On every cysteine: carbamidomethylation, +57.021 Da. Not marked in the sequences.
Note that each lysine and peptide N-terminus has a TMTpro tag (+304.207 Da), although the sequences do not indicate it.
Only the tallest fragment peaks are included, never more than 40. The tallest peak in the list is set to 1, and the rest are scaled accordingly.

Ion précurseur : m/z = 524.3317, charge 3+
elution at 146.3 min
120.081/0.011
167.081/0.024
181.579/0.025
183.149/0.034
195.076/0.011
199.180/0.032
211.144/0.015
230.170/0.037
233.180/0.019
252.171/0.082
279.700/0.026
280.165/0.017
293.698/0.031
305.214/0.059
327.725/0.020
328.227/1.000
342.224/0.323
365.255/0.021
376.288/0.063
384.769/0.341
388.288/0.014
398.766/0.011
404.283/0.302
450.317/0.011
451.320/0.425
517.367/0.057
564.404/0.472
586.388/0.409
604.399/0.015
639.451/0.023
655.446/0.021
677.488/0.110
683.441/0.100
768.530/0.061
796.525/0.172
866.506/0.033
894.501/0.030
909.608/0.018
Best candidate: VLS(ph)PLIIK
Chance of being right: 99%
Elemental formula: C59[13C]14H130N11[15N]4O19P | Mass error: -1.5 ppm | Backbone bonds with an ion: 5 of 7 | Source protein: E3 ubiquitin-protein ligase RNF169 (RNF169, Q8NCN4) | Location: 401-408 | Neutral mass: 1569.973 Da | Order taken from the database: S3-L5
Fragment matches: {"183.149": "internal PL-CO", "211.144": "internal PL", "305.214": "cleaved tag", "376.288": "a1", "404.283": "b1", "451.320": "y1", "517.367": "b2", "564.404": "y2", "586.388": "b3-H3PO4", "677.488": "y3", "683.441": "b4-H3PO4", "796.525": "b5-H3PO4", "866.506": "a5", "894.501": "b5", "909.608": "b6-H3PO4"}

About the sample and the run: Organism(s): Homo sapiens. Sample conditions: material: cortical organoids. The digesting enzyme was trypsin. Instrument = Orbitrap Fusion Lumos; fragmentation = HCD.